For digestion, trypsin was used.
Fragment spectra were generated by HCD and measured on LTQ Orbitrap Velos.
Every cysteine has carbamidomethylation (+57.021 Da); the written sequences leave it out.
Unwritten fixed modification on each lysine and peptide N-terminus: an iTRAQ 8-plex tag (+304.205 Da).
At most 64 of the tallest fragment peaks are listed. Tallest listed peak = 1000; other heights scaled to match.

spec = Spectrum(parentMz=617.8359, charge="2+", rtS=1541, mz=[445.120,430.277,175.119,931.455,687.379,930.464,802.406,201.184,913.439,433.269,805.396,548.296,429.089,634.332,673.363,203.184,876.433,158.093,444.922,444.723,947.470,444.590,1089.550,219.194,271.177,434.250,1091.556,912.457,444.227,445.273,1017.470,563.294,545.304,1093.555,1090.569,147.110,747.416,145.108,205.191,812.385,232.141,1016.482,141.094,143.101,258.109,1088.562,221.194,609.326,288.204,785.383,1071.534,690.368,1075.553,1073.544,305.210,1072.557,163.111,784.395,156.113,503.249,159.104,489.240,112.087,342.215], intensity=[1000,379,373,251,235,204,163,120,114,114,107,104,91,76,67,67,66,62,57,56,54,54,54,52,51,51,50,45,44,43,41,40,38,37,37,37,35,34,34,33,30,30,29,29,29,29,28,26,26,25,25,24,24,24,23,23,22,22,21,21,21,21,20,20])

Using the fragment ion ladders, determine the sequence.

Precursor record: m/z 617.8359 | charge 2+ | neutral mass 1233.657 Da.

y series | from C-terminus | start H2O + H+ (19.018):
y1 175.119: +156.101 = R
y2 288.204: +113.085 = L/I
y4 430.277: +142.073 = tentatively A + A
y5 545.304: +115.027 = D
y7 687.379: +142.075 = tentatively A + A
y8 802.406: +115.027 = D
Remainder from the last y ion to MH+: 432.26 = Q with the terminal +304.21

b fragments, read from the N-terminus, starting with one proton (1.007):
b1 433.269: +432.262 = Q with the terminal +304.21
b2 548.296: +115.027 = D
b4 690.368: +142.072 = tentatively A + A
b5 805.396: +115.028 = D
b6 876.433: +71.037 = A
b7 947.470: +71.037 = A
Remainder from the last b ion to MH+ minus water: 269.18 = a gap that fits L/I + R (order open)

From these steps alone: QD[142.072 Da]DAALR. Read L as L or I.

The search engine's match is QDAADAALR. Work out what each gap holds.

AA weighs 142.074, for the gap of 142.072.
Whole peptide: calculated 1233.662 Da, measured 1233.657.

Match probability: 0.99
Fragment matches: Imm-R-17 (112.087) | y1-17 (158.093) | y1 (175.119) | int(DAA) (258.109) | y2-17 (271.177) | y2 (288.204) | tag ion (305.210) | y3-17 (342.215) | y4 (430.277) | b1 (433.269) | y5 (545.304) | b2 (548.296) | precursor-17^2+ (609.326) | y7 (687.379) | b4 (690.368) | y8-18 (784.395) | y8-17 (785.383) | y8 (802.406) | b5 (805.396) | b6 (876.433) | b7 (947.470)